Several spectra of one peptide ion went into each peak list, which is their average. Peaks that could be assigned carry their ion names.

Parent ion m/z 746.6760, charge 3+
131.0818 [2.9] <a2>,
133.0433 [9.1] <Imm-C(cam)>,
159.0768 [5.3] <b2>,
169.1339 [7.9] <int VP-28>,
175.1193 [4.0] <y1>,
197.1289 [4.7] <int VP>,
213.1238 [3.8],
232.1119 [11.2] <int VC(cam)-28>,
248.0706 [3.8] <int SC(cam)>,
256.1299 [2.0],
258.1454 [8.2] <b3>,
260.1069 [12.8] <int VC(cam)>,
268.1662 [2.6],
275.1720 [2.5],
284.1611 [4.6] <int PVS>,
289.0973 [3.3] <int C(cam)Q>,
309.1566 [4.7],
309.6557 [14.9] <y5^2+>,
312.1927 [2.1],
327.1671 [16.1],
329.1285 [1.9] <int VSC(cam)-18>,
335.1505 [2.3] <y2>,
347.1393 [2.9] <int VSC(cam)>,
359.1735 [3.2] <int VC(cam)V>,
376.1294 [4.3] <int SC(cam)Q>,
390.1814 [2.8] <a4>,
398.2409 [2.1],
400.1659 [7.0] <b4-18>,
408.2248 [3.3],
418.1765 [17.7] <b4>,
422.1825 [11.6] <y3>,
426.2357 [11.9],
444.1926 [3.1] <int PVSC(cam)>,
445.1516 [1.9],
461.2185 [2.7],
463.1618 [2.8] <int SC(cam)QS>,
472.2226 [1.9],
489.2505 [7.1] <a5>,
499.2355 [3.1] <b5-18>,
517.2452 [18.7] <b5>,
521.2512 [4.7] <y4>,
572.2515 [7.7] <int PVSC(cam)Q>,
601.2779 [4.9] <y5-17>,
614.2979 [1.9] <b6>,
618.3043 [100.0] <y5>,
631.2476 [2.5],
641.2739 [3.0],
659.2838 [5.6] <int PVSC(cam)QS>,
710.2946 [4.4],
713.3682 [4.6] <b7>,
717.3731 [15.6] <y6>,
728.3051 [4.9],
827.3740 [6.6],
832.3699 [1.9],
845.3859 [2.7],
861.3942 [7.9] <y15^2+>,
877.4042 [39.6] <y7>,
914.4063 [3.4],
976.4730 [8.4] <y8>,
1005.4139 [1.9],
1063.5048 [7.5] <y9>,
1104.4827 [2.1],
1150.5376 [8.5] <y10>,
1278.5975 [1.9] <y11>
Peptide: SAVC(cam)VPVSC(cam)QSSVC(cam)VPVSC(cam)R (99%)
Calculated mass: 2237.0061 Da; Backbone bonds with an ion: 17 of 19

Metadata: The sample derives from Homo sapiens. Tandem mass spectra were obtained by HCD.